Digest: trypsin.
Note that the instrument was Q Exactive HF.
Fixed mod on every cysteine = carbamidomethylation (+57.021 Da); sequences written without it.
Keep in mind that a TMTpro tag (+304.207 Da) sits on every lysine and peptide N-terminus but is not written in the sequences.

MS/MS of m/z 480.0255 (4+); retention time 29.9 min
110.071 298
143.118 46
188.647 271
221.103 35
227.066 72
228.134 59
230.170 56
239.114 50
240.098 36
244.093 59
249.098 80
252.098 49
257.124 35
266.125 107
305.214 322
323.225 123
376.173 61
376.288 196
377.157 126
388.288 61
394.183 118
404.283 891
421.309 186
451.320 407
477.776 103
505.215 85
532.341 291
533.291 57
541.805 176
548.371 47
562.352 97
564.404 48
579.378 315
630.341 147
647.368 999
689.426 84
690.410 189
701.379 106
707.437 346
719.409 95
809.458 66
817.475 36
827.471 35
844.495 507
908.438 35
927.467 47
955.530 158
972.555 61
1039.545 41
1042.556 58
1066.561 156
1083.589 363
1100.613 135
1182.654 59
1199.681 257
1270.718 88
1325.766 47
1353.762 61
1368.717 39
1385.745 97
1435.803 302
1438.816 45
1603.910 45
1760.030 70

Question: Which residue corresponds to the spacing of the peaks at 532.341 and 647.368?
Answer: Measured gap 115.027 versus residue mass 115.027: a match to aspartate (D).

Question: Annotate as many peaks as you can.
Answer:
mz,ion
451.320,y1
579.378,y2
707.437,y3
844.495,y4
972.555,y5
1100.613,y6
1199.681,y7
1270.718,y8
1385.745,y9
404.283,b1
532.341,b2
647.368,b3
817.475,b5
562.352,y2-NH3
689.426,y3-H2O
690.410,y3-NH3
827.471,y4-NH3
955.530,y5-NH3
1083.589,y6-NH3
1182.654,y7-NH3
1368.717,y9-NH3
630.341,b3-NH3
701.379,b4-NH3
376.288,a1
228.134,internal VQ
244.093,internal QD
257.124,internal QQ
266.125,internal QH
394.183,internal QQH
110.071,immonium H
305.214,whole tag

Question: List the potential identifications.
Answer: VQDAVQQHQQK 0.99

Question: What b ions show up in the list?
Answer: b1, b2, b3 and b5.

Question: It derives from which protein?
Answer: ATPase family AAA domain-containing protein 3A (Atad3a, Q3KRE0), residues 557 to 567.

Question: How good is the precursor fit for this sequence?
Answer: Error +0.2 ppm vs. calculated m/z 480.0254.